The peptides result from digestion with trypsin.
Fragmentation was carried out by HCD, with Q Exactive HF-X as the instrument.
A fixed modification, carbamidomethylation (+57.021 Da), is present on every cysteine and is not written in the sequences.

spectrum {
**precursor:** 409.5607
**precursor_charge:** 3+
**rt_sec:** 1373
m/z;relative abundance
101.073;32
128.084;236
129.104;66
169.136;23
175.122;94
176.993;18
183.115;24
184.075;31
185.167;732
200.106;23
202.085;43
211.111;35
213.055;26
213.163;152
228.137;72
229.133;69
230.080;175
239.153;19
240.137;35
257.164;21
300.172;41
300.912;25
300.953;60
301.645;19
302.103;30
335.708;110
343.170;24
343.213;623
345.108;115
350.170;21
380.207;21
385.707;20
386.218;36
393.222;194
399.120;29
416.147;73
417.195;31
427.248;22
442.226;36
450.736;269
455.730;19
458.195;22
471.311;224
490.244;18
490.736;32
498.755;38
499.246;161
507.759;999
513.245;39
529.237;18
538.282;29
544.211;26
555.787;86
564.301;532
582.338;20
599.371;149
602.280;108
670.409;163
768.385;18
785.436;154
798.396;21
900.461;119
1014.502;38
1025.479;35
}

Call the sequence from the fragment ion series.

The precursor's neutral mass is 1225.660 Da, given m/z 409.5607 and charge 3+.

y-ion ladder, read starting at the C-terminus, from H2O plus a proton (19.018):
y1 175.122: +156.104 = R
y3 343.213: +168.091 = a gap that could be A + P
y4 471.311: +128.098 = K
y5 599.371: +128.060 = Q
y6 670.409: +71.038 = A
y7 785.436: +115.027 = D
y8 900.461: +115.025 = D
y9 1014.502: +114.041 = N
Spacing between the final y ion and MH+: 212.17 = a gap that could be L/I + V

That gives <212.17>NDDAQK<168.091>R; these steps do not settle the rest.

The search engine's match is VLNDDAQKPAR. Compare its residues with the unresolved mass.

Gap 212.17 -> VL (212.152)
Gap 168.091 -> PA (168.090)
Calculated mass 1225.641 Da; observed 1225.660 Da.

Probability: 99%
Peak annotations: immonium Q = 101.073, y1 = 175.122, a2 = 185.167, internal AQ = 200.106, internal ND-CO = 202.085, b2 = 213.163, internal LN = 228.137, y2-NH3 = 229.133, internal ND = 230.080, internal QK = 257.164, internal DDA = 302.103, y6++ = 335.708, y3 = 343.213, internal NDD = 345.108, y7++ = 393.222, internal NDDA = 416.147, y8-NH3++ = 442.226, y8++ = 450.736, internal LNDD = 458.195, y4 = 471.311, y9-H2O++ = 498.755, y9-NH3++ = 499.246, y9++ = 507.759, y10-NH3++ = 555.787, y10++ = 564.301, y5-NH3 = 582.338, y5 = 599.371, y6 = 670.409, y7 = 785.436, y8 = 900.461, y9 = 1014.502